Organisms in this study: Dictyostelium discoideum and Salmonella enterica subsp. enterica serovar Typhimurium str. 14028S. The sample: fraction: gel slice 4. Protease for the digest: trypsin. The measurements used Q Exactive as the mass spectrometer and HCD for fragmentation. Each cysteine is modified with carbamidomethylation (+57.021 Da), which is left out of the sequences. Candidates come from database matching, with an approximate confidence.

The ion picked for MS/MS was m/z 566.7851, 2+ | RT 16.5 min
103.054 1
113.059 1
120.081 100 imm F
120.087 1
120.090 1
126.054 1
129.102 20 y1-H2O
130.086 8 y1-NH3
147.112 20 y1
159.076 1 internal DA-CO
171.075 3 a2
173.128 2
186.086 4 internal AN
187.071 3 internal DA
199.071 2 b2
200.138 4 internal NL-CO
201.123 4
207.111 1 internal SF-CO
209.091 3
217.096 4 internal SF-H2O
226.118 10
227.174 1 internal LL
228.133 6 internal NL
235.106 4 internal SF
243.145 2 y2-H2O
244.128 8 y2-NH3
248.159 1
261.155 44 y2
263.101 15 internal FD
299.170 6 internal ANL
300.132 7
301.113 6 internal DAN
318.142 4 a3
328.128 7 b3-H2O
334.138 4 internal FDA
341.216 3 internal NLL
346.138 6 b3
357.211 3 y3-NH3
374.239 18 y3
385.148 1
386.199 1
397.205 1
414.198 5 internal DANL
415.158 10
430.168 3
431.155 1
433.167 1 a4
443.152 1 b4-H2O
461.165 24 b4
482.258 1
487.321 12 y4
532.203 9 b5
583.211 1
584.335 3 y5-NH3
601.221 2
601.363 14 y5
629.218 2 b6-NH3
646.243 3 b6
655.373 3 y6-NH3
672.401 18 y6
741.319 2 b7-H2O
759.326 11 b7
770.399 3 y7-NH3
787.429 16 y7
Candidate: (pyro)-QSFDANLLNK, firm
Modified residues: cyclisation to pyroglutamate on the N-terminus
Calculated mass: 1131.5560 Da
Bonds covered: 8 of 9
Taxon: Dictyostelium discoideum
Order not shown by the fragments: Q1-S2